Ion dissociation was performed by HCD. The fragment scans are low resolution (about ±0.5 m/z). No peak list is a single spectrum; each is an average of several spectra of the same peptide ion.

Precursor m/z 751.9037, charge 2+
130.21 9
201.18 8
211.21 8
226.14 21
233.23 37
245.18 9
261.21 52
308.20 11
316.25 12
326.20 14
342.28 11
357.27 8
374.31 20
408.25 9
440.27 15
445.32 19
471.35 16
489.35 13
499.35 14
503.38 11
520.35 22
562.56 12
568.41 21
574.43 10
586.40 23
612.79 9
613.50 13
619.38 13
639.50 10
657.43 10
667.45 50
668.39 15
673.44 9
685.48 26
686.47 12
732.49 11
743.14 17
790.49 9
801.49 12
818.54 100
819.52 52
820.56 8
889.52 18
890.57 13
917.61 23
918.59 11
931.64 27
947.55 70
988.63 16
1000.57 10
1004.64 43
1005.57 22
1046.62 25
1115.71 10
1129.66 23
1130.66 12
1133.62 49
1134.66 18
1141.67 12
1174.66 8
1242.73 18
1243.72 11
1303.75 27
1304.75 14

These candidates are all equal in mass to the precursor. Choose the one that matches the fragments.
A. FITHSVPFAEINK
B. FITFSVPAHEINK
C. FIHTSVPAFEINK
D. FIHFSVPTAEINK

A, peptide FITHSVPFAEINK. The b and y ions that match come to 14 for A, 7 for B, 12 for C and 7 for D.

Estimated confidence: near certain, 99%
Identified fragments:
y3 374.31
y4 503.38
y5 574.43
y7 818.54
y8 917.61
y9 1004.64
y10 1141.67
b4 499.35
b5 586.40
b6 685.48
b9 1000.57
b10 1129.66
y1-NH3 130.21
y3-NH3 357.27
y7-NH3 801.49
b5-H2O 568.41
b6-H2O 667.45
a2 233.23
a4 471.35
a6 657.43
y2 or b2 261.21
y11 or b11 1242.73
precursor-H2O^2+ 743.14
b6-H2O iso1 668.39
b6 iso1 686.47
y7 iso1 819.52
y8 iso1 918.59
y9 iso1 1005.57
b10 iso1 1130.66